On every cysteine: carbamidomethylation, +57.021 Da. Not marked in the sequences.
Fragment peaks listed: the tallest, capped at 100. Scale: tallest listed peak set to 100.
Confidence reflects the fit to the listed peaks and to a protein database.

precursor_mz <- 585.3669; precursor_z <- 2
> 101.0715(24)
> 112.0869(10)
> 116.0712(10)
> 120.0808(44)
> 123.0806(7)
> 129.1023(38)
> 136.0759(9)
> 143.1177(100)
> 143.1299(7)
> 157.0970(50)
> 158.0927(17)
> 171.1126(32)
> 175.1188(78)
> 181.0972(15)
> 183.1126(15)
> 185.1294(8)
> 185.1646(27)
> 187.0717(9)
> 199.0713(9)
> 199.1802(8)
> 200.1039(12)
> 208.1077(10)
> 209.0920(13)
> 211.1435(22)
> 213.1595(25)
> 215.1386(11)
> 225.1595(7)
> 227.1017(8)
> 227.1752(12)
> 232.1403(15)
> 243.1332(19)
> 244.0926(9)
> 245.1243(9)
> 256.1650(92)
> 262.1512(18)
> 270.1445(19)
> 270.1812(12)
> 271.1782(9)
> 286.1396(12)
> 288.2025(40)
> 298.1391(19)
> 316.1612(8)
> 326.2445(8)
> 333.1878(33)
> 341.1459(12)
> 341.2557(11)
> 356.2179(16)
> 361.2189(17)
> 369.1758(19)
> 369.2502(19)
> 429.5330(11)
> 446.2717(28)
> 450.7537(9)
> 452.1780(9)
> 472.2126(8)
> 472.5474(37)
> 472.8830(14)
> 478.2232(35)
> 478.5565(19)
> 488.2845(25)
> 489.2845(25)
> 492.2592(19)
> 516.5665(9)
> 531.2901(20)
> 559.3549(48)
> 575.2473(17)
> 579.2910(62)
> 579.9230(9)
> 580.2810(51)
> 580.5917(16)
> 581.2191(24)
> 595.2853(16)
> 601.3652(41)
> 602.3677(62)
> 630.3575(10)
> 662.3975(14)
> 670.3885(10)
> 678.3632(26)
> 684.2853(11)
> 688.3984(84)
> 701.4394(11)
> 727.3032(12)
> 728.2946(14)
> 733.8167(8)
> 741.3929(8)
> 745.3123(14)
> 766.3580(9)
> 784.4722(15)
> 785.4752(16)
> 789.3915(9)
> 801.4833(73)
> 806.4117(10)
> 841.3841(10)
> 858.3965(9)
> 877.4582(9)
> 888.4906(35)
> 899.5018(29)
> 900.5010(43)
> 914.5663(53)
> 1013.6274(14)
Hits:
* GVVLLELLTGR	0.55
* GVVLLEILTGR	0.10
* GVVLLELITGR	0.10
* GVVLLEIITGR	0.10
Mass alone cannot separate the I and L versions.
Annotated peaks, assuming the first:
112.0869,Imm-R-NH3
129.1023,a2
157.0970,b2
158.0927,y1-NH3
175.1188,y1
232.1403,y2
256.1650,b3
271.1782,y5-H2O++
316.1612,y3-NH3
326.2445,int VLL
333.1878,y3
341.2557,a4
356.2179,int LLE
369.2502,b4
446.2717,y4
559.3549,y5
670.3885,y6-H2O
688.3984,y6
801.4833,y7
914.5663,y8
1013.6274,y9

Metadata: Source organism: Arabidopsis thaliana. Proteolysis was carried out with trypsin. Fragmentation: HCD; instrument: Q Exactive HF.